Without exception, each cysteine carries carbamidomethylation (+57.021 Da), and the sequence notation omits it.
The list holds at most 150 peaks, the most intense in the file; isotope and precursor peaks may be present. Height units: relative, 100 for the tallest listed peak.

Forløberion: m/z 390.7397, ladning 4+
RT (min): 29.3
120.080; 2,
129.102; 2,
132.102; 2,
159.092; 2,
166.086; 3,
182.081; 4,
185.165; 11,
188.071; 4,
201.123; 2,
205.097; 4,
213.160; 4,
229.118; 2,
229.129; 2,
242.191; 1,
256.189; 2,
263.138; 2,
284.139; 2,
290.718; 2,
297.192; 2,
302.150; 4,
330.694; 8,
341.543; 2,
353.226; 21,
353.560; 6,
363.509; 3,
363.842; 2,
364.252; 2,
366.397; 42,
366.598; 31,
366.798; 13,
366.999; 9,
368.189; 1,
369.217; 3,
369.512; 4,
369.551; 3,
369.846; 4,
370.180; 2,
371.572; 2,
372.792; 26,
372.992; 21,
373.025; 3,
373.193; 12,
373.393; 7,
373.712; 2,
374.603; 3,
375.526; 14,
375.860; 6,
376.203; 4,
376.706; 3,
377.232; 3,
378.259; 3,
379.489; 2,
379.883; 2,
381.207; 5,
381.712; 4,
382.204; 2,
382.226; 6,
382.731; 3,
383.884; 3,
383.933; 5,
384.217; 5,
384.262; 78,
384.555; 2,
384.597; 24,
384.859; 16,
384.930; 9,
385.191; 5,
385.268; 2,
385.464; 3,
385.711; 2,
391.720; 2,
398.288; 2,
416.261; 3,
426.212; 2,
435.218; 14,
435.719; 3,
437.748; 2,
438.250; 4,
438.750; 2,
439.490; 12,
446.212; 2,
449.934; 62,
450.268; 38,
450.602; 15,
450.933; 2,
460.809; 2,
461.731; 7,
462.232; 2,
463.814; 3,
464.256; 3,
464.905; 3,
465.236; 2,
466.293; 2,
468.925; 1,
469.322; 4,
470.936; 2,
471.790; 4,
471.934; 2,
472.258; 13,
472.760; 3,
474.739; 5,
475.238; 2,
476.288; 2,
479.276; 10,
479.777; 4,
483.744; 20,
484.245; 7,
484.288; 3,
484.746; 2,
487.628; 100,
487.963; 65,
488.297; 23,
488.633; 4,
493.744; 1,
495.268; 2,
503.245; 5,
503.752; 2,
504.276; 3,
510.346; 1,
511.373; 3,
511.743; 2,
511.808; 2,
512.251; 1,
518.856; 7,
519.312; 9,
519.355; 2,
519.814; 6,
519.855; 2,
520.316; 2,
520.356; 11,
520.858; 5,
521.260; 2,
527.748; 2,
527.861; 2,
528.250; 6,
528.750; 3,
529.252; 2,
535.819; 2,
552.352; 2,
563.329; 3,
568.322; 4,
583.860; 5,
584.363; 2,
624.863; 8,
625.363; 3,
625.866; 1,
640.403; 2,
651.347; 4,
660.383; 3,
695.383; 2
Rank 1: VIVLKEKPEKTLY (confidence 0.95)
PTMs: none
Molecular formula: C74H126N16O20
Calculated mass: 1558.9334 Da
Error: -2.4 ppm
Matched intensity: 32%
Backbone bonds with an ion: 6 of 12
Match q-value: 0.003
Protein: Small ribosomal subunit protein bS18c (rps18, O20032)
Precursor neutral mass: 1558.930 Da
Explained peaks: y1 at 182.081; a2 at 185.165; b2 at 213.160; y11+++ at 449.934; y11+++ M+1 at 450.268; y11+++ M+2 at 450.602; y11+++ M+3 at 450.933; y12+++ at 487.628; y12+++ M+1 at 487.963; y12+++ M+2 at 488.297; y12+++ M+3 at 488.633; y8-H2O++ at 495.268; y8++ at 504.276; y9++ at 568.322; y10++ at 624.863; y10++ M+1 at 625.363; y10++ M+2 at 625.866

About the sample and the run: Material from Chlamydomonas reinhardtii was analysed. Sample conditions: run type: fraction series; strain: UTEX 90; material: whole-cell native extract; treatment: DSSO crosslinking (0.5 mM, 1 hour); extract: size exclusion chromatography fraction of native extract; fraction: SEC fraction 19. Protease for the digest: chymotrypsin. Instrument used: Orbitrap Fusion Lumos. Fragmentation used: CID.